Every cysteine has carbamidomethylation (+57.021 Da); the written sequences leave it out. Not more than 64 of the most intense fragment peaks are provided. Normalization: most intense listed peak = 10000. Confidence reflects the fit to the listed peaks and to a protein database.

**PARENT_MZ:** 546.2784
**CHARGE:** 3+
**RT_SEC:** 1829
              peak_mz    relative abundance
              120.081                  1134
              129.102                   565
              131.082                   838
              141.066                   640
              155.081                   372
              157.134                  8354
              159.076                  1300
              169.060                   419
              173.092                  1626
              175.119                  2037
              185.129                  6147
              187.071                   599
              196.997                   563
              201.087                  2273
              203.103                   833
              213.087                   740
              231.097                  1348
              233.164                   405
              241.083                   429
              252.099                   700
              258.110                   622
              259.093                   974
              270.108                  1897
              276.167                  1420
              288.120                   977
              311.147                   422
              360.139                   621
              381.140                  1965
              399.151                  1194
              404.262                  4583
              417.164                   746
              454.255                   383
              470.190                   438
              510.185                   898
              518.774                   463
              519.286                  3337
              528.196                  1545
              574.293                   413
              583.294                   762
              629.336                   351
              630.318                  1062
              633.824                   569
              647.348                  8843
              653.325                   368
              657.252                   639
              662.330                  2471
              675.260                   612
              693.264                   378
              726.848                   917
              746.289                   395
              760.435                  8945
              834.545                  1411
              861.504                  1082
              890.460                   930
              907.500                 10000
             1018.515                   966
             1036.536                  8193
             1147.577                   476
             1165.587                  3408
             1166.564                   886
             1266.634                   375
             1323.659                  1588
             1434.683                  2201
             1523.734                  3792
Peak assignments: 907.50 -> y7 | 760.44 -> y6 | 647.35 -> y5 | 157.13 -> a2 | 1036.54 -> y8 | 185.13 -> b2 | 404.26 -> y3 | 1523.73 -> y13 | 1165.59 -> y9 | 519.29 -> y4 | 662.33 -> y11^2+ | 201.09 -> int AE | 1434.68 -> y12-18 | 175.12 -> y1 | 270.11 -> int EGT-18 | 173.09 -> int AE-28 | 1323.66 -> y11 | 276.17 -> y2 | 231.10 -> int TE | 159.08 -> int GT | 120.08 -> imm. F | 630.32 -> y5-17 | 288.12 -> int EGT | 259.09 -> int EE | 726.85 -> y12^2+ | 131.08 -> int GT-28 | 203.10 -> int TE-28 | 583.29 -> y9^2+ | 417.16 -> int EGTE | 213.09 -> int TE-18 | 141.07 -> int GT-18 | 258.11 -> int AEG | 360.14 -> int TEE | 187.07 -> int EG | 633.82 -> y10^2+ | 1147.58 -> y9-18 | 518.77 -> y8^2+ | 241.08 -> int EE-18 | 169.06 -> int EG-18 | 574.29 -> y9-18^2+ | 454.26 -> y7^2+ | 1266.63 -> y10 | 653.33 -> y11-18^2+ | 629.34 -> y5-18
Suggested sequence: IAEGTEEFIQDKTR
Est. probability: 0.99
PTMs: none
Molecular formula: C70H113N19O26
Monoisotopic mass: 1635.8104 Da
Precursor mass error: +1.8 ppm
Explained intensity: 86%
Bonds covered: 13 of 13
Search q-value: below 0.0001
From protein: ABC transporter domain-containing protein (SMACR_02792, A0A8S8ZVH1)
Position in protein: 238-251
Organism: Sordaria macrospora
Stretches of unproven order: none

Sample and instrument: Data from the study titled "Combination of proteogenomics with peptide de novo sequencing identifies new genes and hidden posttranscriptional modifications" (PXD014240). The sample analysed here came from Sordaria macrospora. Sample details: strain: R19027 (wild type); genotype: wild type; genome: PRJNA391581; material: mycelium; time: 7 days; medium: BMM liquid medium; method: trypsin digestion, pH 8. For digestion, trypsin was used.